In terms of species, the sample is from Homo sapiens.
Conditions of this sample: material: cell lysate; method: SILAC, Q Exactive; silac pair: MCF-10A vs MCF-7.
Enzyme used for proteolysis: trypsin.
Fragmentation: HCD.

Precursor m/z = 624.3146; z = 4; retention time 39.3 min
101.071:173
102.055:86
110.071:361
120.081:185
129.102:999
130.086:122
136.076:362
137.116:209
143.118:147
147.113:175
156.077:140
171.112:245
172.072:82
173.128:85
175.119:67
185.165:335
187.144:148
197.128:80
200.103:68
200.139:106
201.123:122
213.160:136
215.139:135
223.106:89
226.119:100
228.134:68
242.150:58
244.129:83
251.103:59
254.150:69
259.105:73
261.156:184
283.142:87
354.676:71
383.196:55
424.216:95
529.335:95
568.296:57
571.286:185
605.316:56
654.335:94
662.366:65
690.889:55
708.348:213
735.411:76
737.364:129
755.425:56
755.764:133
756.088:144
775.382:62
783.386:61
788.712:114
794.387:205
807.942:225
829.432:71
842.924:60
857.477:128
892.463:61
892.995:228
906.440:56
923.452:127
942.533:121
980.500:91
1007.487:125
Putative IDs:
1. IGNSYFKEEKYKDAIHFYNK, probability 99%
Mods: none | Monoisotopic mass: 2493.2329 Da | Precursor error: -1.4 ppm | Bond coverage: 13 of 19 | Observed mass: 2493.229 Da
Explained peaks: 102.055 (Imm-E), 110.071 (Imm-H), 120.081 (Imm-F), 129.102 (y1-H2O), 130.086 (y1-NH3), 136.076 (Imm-Y), 143.118 (a2), 147.113 (y1), 171.112 (b2), 244.129 (y2-NH3), 259.105 (internal GNS), 261.156 (y2), 354.676 (y5(2+)), 424.216 (y3), 568.296 (y9(2+)), 571.286 (y4), 708.348 (y5), 737.364 (y17(3+)), 775.382 (y18(3+)), 783.386 (b19(3+)), 794.387 (y19(3+)), 842.924 (y13(2+)), 892.463 (y7), 980.500 (y15(2+)), 1007.487 (y8)